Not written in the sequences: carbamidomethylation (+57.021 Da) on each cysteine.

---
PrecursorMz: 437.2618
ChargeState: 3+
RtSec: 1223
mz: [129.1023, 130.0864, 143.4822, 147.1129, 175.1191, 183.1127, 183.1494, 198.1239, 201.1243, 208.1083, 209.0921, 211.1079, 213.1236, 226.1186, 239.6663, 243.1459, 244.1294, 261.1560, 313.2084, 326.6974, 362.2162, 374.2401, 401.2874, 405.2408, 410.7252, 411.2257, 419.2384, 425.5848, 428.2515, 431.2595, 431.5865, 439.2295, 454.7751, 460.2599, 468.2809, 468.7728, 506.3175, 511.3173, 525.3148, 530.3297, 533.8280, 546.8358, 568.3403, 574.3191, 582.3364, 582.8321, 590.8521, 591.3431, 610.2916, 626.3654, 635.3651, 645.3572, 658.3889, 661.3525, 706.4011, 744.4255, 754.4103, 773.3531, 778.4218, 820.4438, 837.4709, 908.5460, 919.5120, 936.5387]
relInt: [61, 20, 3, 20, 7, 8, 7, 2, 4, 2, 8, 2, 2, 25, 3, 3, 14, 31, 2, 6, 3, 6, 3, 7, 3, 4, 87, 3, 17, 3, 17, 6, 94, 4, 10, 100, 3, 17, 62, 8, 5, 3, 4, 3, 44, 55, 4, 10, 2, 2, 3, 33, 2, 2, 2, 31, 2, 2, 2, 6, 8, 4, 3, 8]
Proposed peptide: RRPIEANVINK (99%)
Chemical formula: C56H100N20O16 | Calculated monoisotopic mass: 1308.7626 Da | Precursor mass error: +0.7 ppm | Explained intensity: 57% | Species: Caenorhabditis elegans | Observed mass: 1308.764 Da
Fragment assignments:
| m/z | ion |
|---|---|
| 147.1129 | y1+ |
| 261.1560 | y2+ |
| 374.2401 | y3+ |
| 658.3889 | y6+ |
| 313.2084 | b2+ |
| 326.6974 | b5++ |
| 362.2162 | b6++ |
| 837.4709 | b7+ |
| 419.2384 | b7++ |
| 936.5387 | b8+ |
| 468.7728 | b8++ |
| 525.3148 | b9++ |
| 582.3364 | b10++ |
| 129.1023 | y1-H2O+ |
| 130.0864 | y1-NH3+ |
| 243.1459 | y2-H2O+ |
| 244.1294 | y2-NH3+ |
| 506.3175 | b4-NH3+ |
| 635.3651 | b5-NH3+ |
| 706.4011 | b6-NH3+ |
| 820.4438 | b7-NH3+ |
| 410.7252 | b7-NH3++ |
| 919.5120 | b8-NH3+ |
| 460.2599 | b8-NH3++ |
| 908.5460 | a8+ |
| 431.2595 | p-H2O+++ |
| 431.5865 | p-NH3+++ |
| 411.2257 | int PIEA |

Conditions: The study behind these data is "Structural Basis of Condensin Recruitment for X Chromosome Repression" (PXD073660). Taxonomy: Caenorhabditis elegans. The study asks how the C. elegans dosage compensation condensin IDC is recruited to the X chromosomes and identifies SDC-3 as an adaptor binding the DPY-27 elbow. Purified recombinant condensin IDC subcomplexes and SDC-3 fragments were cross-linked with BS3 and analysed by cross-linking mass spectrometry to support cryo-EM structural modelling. Recorded for this sample: treatment: BS3 cross-linking; dose: 0.5 mM BS3; extract: in-gel trypsin digest of cross-linked bands. Protein cleavage by trypsin. The instrument in this experiment was Orbitrap Ascend.